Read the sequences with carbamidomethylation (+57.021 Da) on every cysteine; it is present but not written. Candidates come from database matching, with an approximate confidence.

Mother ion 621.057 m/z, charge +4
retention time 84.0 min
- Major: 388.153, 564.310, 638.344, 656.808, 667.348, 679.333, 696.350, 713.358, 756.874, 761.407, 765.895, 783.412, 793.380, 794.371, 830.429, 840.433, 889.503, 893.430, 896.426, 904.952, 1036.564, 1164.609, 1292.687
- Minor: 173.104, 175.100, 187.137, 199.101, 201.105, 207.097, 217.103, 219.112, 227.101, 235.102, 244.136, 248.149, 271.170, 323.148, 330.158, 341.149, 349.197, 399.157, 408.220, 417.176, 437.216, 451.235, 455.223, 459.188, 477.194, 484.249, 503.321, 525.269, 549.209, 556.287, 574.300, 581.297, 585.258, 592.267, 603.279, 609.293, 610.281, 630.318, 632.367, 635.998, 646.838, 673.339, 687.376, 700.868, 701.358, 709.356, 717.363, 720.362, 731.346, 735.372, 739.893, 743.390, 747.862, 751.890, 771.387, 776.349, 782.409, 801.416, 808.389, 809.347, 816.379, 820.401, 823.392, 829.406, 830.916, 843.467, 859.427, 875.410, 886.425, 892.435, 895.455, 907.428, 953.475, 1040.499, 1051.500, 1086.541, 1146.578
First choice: EEFAVPENSSVQQFKEEISKR (near certain, 99%)
Mods: none
Monoisotopic mass: 2480.2183 Da
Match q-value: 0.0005
Source protein: Ubiquilin-1 (UBQLN1, Q9UMX0)
Organism: Homo sapiens
Observed mass: 2480.199 Da
Interpreted peaks:
| m/z | ion |
|---|---|
| 503.321 | y4 |
| 632.367 | y5 +E |
| 761.407 | y6 +E |
| 889.503 | y7 +K |
| 1036.564 | y8 +F |
| 1292.687 | y10 +QQ |
| 646.838 | y10++ |
| 739.893 | y12++ +SV |
| 783.412 | y13++ +S |
| 840.433 | y14++ +N |
| 904.952 | y15++ +E |
| 953.475 | y16++ +P |
| 477.194 | b4 |
| 743.390 | y6-H2O |
| 574.300 | y9-NH3++ |
| 687.376 | y11-H2O++ |
| 459.188 | b4-H2O |

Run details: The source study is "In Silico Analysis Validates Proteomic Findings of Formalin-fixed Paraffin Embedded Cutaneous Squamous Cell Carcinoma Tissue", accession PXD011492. This one is from Homo sapiens. Sample details: material: skin tissue, formalin-fixed paraffin-embedded, laser-capture microdissected; clinical group: cutaneous squamous cell carcinoma tumor. Digestion of the proteins employed trypsin. Spectra were acquired on LTQ Orbitrap.